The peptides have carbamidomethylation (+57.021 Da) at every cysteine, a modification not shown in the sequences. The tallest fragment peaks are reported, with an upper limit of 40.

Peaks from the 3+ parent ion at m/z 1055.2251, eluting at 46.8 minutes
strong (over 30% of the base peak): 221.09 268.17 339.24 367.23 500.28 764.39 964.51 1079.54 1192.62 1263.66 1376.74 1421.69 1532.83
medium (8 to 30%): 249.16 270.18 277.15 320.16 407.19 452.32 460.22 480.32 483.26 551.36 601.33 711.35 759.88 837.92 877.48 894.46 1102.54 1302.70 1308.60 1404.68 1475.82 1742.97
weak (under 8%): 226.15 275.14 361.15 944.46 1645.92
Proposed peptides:
* GYVSADKNKTEDIPIGVIAIDSIYTPVER (0.99)
Mods: none | Formula: C141H227N35O47 | Precursor error: +2.7 ppm | Bond coverage: 17 of 28 | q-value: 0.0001 | Protein's organism: Roseburia intestinalis | Measured neutral mass: 3162.653 Da | Order not fixed by the main ion series: G1-Y2, A5-D12, P26-R29
Peak identities: y11 1263.66, y9 1079.54, y8 964.51, y10 1192.62, y12 1376.74, y6 764.39, b2 221.09, internal PIGV 367.23, b13 1421.69, y14 1532.83, y4 500.28, internal PIG 268.17, y16 1742.97, y5 601.33, b3 320.16, internal PIGVI 480.32, y7 877.48, internal IY-CO 249.16, internal IY 277.15, internal PIGVIA 551.36, b17++ 894.46, y4-NH3 483.26, y13 1475.82, b12 1308.60, b13++ 711.35, b4 407.19, internal IGV 270.18, b5-H2O 460.22, b14++ 759.88, y15 1645.92

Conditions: Sample: Roseburia intestinalis L1-82. The digestion used trypsin. Fragmentation by HCD; spectra measured on Q Exactive.